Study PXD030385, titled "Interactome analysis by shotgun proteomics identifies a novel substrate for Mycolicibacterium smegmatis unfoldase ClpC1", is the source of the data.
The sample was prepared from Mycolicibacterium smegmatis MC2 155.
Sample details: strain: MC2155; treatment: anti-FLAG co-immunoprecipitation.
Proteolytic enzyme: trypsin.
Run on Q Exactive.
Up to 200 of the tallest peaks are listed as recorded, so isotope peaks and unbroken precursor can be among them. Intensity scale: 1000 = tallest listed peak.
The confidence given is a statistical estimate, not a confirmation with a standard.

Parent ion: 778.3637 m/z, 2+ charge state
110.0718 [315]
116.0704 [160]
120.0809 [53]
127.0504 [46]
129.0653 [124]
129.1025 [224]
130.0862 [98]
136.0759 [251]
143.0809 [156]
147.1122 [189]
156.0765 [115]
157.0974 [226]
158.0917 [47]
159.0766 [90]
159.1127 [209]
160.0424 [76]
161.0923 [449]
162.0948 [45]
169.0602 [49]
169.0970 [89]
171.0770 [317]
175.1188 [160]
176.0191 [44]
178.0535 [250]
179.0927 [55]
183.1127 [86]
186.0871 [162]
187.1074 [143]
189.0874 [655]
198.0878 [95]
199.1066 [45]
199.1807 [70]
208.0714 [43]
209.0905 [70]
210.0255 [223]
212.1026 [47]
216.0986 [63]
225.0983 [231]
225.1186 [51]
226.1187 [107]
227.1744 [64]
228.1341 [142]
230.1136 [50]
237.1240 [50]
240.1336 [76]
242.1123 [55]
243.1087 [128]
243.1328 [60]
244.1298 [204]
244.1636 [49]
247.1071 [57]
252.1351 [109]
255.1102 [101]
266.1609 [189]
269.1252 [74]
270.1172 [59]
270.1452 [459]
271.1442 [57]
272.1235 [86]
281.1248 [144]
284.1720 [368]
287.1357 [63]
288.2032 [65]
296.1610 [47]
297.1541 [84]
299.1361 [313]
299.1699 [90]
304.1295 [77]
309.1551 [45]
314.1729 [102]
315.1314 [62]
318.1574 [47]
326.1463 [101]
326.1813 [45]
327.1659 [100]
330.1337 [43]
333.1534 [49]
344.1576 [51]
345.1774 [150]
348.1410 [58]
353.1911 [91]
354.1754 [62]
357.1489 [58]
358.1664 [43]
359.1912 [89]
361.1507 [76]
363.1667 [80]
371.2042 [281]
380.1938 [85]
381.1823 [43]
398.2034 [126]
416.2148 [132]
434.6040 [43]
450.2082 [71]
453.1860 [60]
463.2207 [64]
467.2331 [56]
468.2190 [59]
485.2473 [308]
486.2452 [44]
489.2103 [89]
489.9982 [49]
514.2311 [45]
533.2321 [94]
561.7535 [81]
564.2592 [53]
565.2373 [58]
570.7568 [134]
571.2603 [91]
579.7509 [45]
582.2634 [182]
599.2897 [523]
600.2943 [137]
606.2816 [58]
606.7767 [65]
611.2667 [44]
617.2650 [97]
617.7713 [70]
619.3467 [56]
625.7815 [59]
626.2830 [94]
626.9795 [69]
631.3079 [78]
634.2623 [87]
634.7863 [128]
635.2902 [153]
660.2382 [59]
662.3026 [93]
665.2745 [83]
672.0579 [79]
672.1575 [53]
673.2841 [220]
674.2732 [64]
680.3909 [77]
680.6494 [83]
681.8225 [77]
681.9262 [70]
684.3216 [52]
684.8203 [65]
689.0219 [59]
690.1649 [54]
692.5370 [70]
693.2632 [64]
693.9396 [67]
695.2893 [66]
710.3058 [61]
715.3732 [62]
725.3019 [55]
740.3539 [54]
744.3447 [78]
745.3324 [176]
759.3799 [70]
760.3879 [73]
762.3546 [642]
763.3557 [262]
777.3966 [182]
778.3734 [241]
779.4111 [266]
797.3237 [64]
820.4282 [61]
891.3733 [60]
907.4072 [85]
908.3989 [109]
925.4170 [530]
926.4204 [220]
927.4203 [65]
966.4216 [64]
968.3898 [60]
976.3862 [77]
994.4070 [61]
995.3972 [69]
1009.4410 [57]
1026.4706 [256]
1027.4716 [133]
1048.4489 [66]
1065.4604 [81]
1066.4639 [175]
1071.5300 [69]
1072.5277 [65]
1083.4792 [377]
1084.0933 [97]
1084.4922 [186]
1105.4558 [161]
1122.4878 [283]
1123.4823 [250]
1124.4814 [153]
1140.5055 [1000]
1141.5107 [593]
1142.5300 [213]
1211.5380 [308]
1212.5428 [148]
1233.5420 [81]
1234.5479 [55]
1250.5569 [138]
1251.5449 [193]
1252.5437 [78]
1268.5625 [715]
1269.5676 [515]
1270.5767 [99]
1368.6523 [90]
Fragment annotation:
- 147.1122: y1
- 284.1720: y2
- 371.2042: y3
- 485.2473: y4
- 599.2897: y5
- 762.3546: y6
- 925.4170: y7
- 1026.4706: y8
- 1083.4792: y9
- 1140.5055: y10
- 570.7568: y10++
- 1211.5380: y11
- 606.2816: y11++
- 1268.5625: y12
- 634.7863: y12++
- 684.3216: y13++
- 189.0874: b2
- 345.1774: b4
- 416.2148: b5
- 631.3079: b8
- 129.1025: y1-H2O
- 130.0862: y1-NH3
- 266.1609: y2-H2O
- 353.1911: y3-H2O
- 354.1754: y3-NH3
- 467.2331: y4-H2O
- 468.2190: y4-NH3
- 582.2634: y5-NH3
- 744.3447: y6-H2O
- 745.3324: y6-NH3
- 907.4072: y7-H2O
- 908.3989: y7-NH3
- 1009.4410: y8-NH3
- 1066.4639: y9-NH3
- 1122.4878: y10-H2O
- 561.7535: y10-H2O++
- 1250.5569: y12-H2O
- 1251.5449: y12-NH3
- 625.7815: y12-H2O++
- 171.0770: b2-H2O
- 270.1452: b3-H2O
- 327.1659: b4-H2O
- 398.2034: b5-H2O
- 161.0923: a2
- 129.0653: int(GA)
- 157.0974: int(VG)
- 159.0766: int(GT)
- 159.1127: int(SV-CO)
- 169.0970: int(SV-H2O)
- 186.0871: int(GAG)
- 187.1074: int(SV)
- 198.0878: int(GGT-H2O)
- 216.0986: int(GGT)
- 225.0983: int(SH)
- 226.1187: int(SVG-H2O)
- 228.1341: int(VGA)
- 243.1087: int(GAGG)
- 244.1298: int(SVG)
- 287.1357: int(AGGT)
- 453.1860: int(NNSH)
- 110.0718: imm. H
- 136.0759: imm. Y
- 162.0948: a2 iso1
- 571.2603: y10++ iso1
- 600.2943: y5 iso1
- 635.2902: y12++ iso1
- 684.8203: y13++ iso1
- 763.3557: y6 iso1
- 926.4204: y7 iso1
- 927.4203: y7 iso2
- 1027.4716: y8 iso1
- 1084.4922: y9 iso1
- 1123.4823: y10-H2O iso1
- 1124.4814: y10-H2O iso2
- 1141.5107: y10 iso1
- 1212.5428: y11 iso1
- 1252.5437: y12-NH3 iso1
- 1269.5676: y12 iso1
- 1270.5767: y12 iso2
Possible sequences: {"TSVGAGGTYYNNSHK": "99%"}
Formula: C66H98N20O24
Monoisotopic mass: 1554.7063 Da
Precursor mass error: +4.2 ppm
Intensity explained: 63%
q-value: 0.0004
Taxon: Mycolicibacterium smegmatis
Precursor neutral mass: 1554.713 Da